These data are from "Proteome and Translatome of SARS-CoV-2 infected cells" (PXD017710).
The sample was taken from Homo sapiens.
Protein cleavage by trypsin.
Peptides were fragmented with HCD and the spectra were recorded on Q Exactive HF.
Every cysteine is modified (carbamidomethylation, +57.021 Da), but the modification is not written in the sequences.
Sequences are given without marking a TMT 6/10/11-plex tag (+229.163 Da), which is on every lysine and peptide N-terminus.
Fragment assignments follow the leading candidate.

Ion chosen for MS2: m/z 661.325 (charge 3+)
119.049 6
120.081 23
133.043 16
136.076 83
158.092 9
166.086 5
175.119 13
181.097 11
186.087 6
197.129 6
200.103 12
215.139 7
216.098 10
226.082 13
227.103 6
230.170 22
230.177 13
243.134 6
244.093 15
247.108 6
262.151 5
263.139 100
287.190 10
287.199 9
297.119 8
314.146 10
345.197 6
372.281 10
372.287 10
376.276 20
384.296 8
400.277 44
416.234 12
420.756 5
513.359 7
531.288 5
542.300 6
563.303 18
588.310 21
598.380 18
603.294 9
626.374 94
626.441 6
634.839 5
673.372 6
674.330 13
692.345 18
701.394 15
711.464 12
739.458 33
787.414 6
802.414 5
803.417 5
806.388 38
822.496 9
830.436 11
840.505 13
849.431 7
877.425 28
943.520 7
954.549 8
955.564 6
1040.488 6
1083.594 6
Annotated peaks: 166.09: y1, 263.14: y2, 287.19: b1, 400.28: b2, 626.37: b4, 739.46: b5, 840.51: b6, 954.55: b7, 1083.59: b8, 822.50: b6-18, 372.28: a2, 598.38: a4, 711.46: a5, 158.09: internal NA-28, 186.09: internal NA, 197.13: internal LT-18, 200.10: internal AQ, 215.14: internal LT, 216.10: internal TN, 226.08: internal NE-18, 227.10: internal PE, 243.13: internal EL, 244.09: internal NE, 314.15: internal NAQ, 120.08: immonium F, 133.04: immonium C(cam), 136.08: immonium Y, 230.17: cleaved tag
Proposed sequence: GLPELTNENAQYCPF
Confidence: near certain, 99%
Modified residues: only the fixed ones
Elemental formula: C85[13C]4H133N20[15N]O28S
Calculated monoisotopic mass: 1980.9454 Da
Explained intensity: 62%
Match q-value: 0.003
Species: Homo sapiens